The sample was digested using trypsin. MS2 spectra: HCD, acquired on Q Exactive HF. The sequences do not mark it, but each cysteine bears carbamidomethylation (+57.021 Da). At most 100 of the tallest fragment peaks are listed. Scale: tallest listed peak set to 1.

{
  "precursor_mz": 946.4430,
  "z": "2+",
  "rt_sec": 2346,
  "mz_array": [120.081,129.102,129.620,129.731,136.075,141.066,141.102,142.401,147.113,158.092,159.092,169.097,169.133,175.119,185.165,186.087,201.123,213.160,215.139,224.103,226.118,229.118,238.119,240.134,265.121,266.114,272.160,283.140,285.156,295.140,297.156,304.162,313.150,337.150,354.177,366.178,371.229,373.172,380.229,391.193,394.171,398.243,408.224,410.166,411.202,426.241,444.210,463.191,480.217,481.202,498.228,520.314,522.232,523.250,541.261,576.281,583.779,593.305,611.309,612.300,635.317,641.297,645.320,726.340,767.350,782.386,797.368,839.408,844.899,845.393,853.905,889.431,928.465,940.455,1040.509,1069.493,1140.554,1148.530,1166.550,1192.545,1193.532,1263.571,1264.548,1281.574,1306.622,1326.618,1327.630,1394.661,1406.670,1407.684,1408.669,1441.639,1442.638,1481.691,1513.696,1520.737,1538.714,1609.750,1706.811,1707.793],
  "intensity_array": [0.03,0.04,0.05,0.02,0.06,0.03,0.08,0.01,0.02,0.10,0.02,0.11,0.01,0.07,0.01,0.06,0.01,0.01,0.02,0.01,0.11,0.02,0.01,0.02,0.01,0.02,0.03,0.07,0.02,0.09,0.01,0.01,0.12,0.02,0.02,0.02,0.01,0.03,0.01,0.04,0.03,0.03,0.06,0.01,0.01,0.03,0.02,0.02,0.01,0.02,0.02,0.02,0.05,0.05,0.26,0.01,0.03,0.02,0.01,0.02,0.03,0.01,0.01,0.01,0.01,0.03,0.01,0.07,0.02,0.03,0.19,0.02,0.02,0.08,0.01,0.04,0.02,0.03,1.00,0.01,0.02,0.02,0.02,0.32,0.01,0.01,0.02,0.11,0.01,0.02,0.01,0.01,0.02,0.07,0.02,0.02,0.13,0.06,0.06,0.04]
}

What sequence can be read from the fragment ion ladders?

The 2+ precursor at m/z 946.4430 corresponds to a neutral mass of 1890.871 Da.

y series read C-terminus first; origin at water plus a proton (19.018):
y1 175.119: +156.101 = R
y2 304.162: +129.043 = E
y3 391.193: +87.031 = S
y4 522.232: +131.039 = M
y5 635.317: +113.085 = L/I
y6 782.386: +147.069 = F
y7 839.408: +57.022 = G
y8 940.455: +101.047 = T
y9 1069.493: +129.038 = E
y10 1166.550: +97.057 = P
y11 1281.574: +115.024 = D
y12 1394.661: +113.087 = L/I
y13 1481.691: +87.030 = S
y14 1538.714: +57.023 = G
y15 1609.750: +71.036 = A
y16 1706.811: +97.061 = P
Taking the last y ion from MH+ leaves 185.07 = a gap that fits A + N, or G + Q (order open)

b series, read from the N-terminus, starting from a proton (1.007):
b2 186.087: +185.080 = a gap that fits A + N, or G + Q (order open)
b3 283.140: +97.053 = P
b4 354.177: +71.037 = A
b5 411.202: +57.025 = G
b6 498.228: +87.026 = S
b7 611.309: +113.081 = L/I
b8 726.340: +115.031 = D

These steps get as far as <185.080>PAGSLDPETGFLMSER, leaving the gaps open. L stands for leucine or isoleucine, which have the same mass.

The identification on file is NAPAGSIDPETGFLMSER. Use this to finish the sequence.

185.080 Da is NA, whose residues add up to 185.080.
Its calculated mass is 1890.878 Da, and the precursor gives 1890.871.

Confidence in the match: high, 99%
Assigned peaks:
- y1, 175.119
- y2, 304.162
- y3, 391.193
- y4, 522.232
- y5, 635.317
- y6, 782.386
- y7, 839.408
- y8, 940.455
- y9, 1069.493
- y10, 1166.550
- y10^2, 583.779
- y11, 1281.574
- y11^2, 641.297
- y12, 1394.661
- y13, 1481.691
- y14, 1538.714
- y15, 1609.750
- y16, 1706.811
- y16^2, 853.905
- y17^2, 889.431
- b2, 186.087
- b3, 283.140
- b4, 354.177
- b5, 411.202
- b6, 498.228
- b7, 611.309
- b8, 726.340
- y10-H2O, 1148.530
- y11-H2O, 1263.571
- y11-NH3, 1264.548
- y16-H2O^2, 844.899
- y16-NH3^2, 845.393
- b3-NH3, 266.114
- b4-NH3, 337.150
- b5-NH3, 394.171
- b6-H2O, 480.217
- b6-NH3, 481.202
- b7-H2O, 593.305
- a2, 158.092
- internal AP-CO, 141.102
- internal AP, 169.097
- internal SI, 201.123
- internal PAG, 226.118
- internal ID, 229.118
- internal APA, 240.134
- internal APAG, 297.156
- internal PAGS, 313.150
- internal GSID, 373.172
- internal PAGSID, 541.261
- internal PETGFL, 645.320
- imm F, 120.081